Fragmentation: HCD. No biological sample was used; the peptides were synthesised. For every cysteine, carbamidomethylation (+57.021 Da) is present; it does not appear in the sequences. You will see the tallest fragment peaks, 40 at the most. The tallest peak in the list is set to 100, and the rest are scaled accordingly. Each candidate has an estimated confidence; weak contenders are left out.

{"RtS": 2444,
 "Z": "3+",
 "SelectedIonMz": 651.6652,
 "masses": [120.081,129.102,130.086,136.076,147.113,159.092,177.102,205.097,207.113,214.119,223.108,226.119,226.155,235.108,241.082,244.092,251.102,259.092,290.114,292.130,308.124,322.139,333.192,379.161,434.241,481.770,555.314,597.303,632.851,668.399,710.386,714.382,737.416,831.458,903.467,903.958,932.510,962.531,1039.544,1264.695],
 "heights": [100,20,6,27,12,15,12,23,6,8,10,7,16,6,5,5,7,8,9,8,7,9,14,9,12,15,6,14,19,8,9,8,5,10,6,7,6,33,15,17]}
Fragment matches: 147.113 (y1); 333.192 (y2); 434.241 (y3); 597.303 (y4); 710.386 (y5); 1039.544 (y8); 1264.695 (y10); 632.851 (y10++); 714.382 (y11++); 903.467 (y15++); 205.097 (b2); 292.130 (b3); 129.102 (y1-H2O); 130.086 (y1-NH3); 177.102 (a2); 207.113 (int(YA-CO)); 223.108 (int(SY-CO)); 226.155 (int(PK)); 235.108 (int(YA)); 251.102 (int(SY)); 290.114 (int(GSY-H2O)); 308.124 (int(GSY)); 322.139 (int(SYA)); 379.161 (int(GSYA)); 555.314 (int(PKSEI)); 668.399 (int(PKSEII)); 120.081 (imm. F); 136.076 (imm. Y); 159.092 (imm. W)
Suggested sequence: FGSYAYPKSEIIYTWK, probability 99%
Modifications: none; Formula: C96H133N19O25; Calculated mass: 1951.9720 Da; Precursor mass error: +0.9 ppm; Share of listed intensity explained: 80%; Cleavages seen: 11 of 15; Measured neutral mass: 1951.974 Da